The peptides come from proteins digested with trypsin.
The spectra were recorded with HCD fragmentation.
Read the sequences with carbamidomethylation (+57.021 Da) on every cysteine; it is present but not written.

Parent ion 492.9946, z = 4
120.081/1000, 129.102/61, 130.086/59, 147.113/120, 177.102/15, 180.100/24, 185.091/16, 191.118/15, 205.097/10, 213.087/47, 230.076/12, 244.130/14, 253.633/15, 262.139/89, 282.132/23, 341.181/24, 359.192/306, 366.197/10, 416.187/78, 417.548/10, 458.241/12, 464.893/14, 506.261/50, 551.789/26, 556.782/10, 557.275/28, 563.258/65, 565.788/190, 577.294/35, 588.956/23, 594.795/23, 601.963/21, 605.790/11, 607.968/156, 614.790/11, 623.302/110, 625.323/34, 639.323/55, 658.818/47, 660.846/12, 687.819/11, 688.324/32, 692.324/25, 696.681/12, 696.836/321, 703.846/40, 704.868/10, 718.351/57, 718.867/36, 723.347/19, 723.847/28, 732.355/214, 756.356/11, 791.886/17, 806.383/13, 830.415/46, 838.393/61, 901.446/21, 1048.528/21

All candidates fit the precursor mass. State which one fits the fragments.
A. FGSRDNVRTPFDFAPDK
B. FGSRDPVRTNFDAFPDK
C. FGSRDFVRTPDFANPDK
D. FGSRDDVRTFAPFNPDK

Answer B: FGSRDPVRTNFDAFPDK.

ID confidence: near certain
Fragment assignments:
120.081  Imm-F
129.102  y1-H2O
130.086  y1-NH3
147.113  y1
177.102  a2
180.100  y3 2+
185.091  DP-CO internal
205.097  b2
213.087  DP internal
244.130  y2-H2O
253.633  y4 2+
262.139  y2
282.132  b5 2+
341.181  y3-H2O
359.192  y3
416.187  GSRD internal
458.241  b8 2+
464.893  b12 3+
506.261  y4
556.782  b10-H2O 2+
557.275  b10-NH3 2+
563.258  b5
565.788  b10 2+
577.294  y5
588.956  y15 3+
605.790  y10 2+
607.968  y16 3+
639.323  b11 2+
688.324  b12-NH3 2+
692.324  y6
696.836  b12 2+
723.347  b13-H2O 2+
723.847  b13-NH3 2+
732.355  b13 2+
830.415  y14-H2O 2+